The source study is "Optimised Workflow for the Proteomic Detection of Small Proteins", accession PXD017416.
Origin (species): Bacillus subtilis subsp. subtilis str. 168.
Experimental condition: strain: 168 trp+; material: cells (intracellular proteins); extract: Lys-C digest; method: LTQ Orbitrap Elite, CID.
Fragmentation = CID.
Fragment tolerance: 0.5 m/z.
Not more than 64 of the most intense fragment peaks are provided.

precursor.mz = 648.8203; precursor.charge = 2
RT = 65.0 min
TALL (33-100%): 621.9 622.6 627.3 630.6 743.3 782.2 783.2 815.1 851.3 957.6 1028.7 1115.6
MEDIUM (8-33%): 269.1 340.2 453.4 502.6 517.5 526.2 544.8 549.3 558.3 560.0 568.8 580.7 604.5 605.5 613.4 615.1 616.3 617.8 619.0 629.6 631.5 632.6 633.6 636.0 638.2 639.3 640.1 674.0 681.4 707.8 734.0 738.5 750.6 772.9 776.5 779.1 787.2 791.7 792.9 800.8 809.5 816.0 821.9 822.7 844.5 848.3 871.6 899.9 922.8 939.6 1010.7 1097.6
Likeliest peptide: DTGTIQDLLASY
ID confidence: confident, 99%
Modified residues: none
Bonds covered: 6 of 11
Source protein: Sulfur carrier protein ThiS (thiS, O31617)
Location: 14-25
Precursor neutral mass: 1295.626 Da
Cleavage: one end was not made by the enzyme
Explained peaks: 269.1 y2, 340.2 y3, 453.4 y4, 616.3 b6, 681.4 y6, 809.5 y7, 844.5 b8, 957.6 b9, 1010.7 b10-H2O, 1028.7 b10, 1097.6 b11-H2O, 1115.6 b11